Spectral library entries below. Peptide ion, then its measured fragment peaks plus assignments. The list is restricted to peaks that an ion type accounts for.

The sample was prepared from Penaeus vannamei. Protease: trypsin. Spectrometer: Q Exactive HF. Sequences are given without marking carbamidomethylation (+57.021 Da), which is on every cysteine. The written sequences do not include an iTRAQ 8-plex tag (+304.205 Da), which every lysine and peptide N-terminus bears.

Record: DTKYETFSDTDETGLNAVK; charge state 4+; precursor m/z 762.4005
102.055 6 immonium E
136.076 7 immonium Y
158.093 7 int. NA-CO
186.088 8 int. NA
420.233 19 b1
451.312 100 y1
477.293 8 b3++
550.380 52 y2
558.823 8 b4++
621.416 23 y3
623.339 15 b5++
664.862 5 b6-H2O++
673.868 11 b6++
735.464 26 y4
738.394 5 b7-H2O++
747.404 16 b7++
790.919 6 b8++
848.427 21 b9++
889.951 5 b10-H2O++
898.955 8 b10++
947.466 7 b11-H2O++
956.471 32 b11++
1020.997 18 b12++
1062.500 8 b13-H2O++
1063.014 6 b13-NH3++
1071.521 7 b13++
1091.021 8 b14-H2O++
1100.025 22 b14++
Conf.: almost certain, 99%

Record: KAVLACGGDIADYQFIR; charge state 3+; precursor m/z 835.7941
136.075 18 immonium Y
175.119 61 y1
369.256 63 b1++
404.775 81 b2++
454.309 100 b3++
510.852 59 b4++
546.372 32 b5++
726.392 69 y5
737.510 12 b1
740.921 46 b9++
841.421 15 y6
912.459 25 y7
1025.538 26 y8
1101.071 11 b15-NH3++
1254.624 26 y11
1414.663 15 y12
1485.682 20 y13
1598.748 12 y14
Conf.: almost certain, 99%

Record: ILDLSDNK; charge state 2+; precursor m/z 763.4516
390.295 17 a1
418.290 100 b1
451.313 35 y1
531.375 23 b2
565.355 37 y2
646.401 51 b3
680.380 8 y3
754.942 5 precursor-NH3++
759.487 12 b4
767.416 15 y4
846.525 5 b5
880.501 17 y5
961.545 16 b6
995.526 13 y6
1075.590 7 b7
1108.608 26 y7
Conf.: almost certain, 99%

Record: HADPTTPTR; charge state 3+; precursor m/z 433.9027
110.071 82 immonium H
112.087 14 immonium R-NH3
158.092 15 y1-NH3
175.119 100 y1
221.638 58 b1++
314.669 42 b3++
373.220 13 y3
442.268 14 b1
628.342 12 b3
672.367 46 y6
Conf.: highly likely, 85%